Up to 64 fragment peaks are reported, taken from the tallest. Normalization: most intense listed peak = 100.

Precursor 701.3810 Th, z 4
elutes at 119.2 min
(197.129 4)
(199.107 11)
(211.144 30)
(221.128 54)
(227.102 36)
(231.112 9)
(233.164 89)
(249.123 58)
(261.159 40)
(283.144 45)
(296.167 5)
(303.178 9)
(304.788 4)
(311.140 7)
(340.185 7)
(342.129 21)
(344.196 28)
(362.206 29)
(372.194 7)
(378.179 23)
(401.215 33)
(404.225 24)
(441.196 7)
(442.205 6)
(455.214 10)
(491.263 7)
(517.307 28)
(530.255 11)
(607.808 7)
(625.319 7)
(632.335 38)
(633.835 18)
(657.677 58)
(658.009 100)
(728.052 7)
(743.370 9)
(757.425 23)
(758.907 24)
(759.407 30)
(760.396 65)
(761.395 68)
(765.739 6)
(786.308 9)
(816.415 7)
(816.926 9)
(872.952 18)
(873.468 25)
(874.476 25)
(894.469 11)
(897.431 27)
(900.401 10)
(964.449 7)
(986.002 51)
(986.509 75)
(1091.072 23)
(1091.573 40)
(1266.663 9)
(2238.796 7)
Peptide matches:
1. LFTFLPLPEIDHIMQLHVKEPER (prob. 99%)
Molecular formula: C131H204N32O34S | Calculated monoisotopic mass: 2801.4938 Da | Error: +0.4 ppm | Taxon: Homo sapiens | Order not shown by the fragments: L1-F2, F4-L5, P6-L7, H12-I13, M14-L16, V18-K19, P21-R23
Peak assignments: 401.215 y3, 530.255 y4, 757.425 y6, 894.469 y7, 1266.663 y10, 633.835 y10++, 758.907 y12++, 816.415 y13++, 872.952 y14++, 625.319 y15+++, 986.002 y16++, 657.677 y16+++, 1091.072 y18++, 261.159 b2, 362.206 b3, 344.196 b3-H2O, 491.263 b4-H2O, 233.164 a2, 340.185 int. LPE, 455.214 int. PEID, 658.009 y16+++ isotope, 759.407 y12++ isotope, 986.509 y16++ isotope, 1091.573 y18++ isotope

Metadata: Taxon: Homo sapiens. Proteolysis was carried out with trypsin. Fragmentation type: HCD.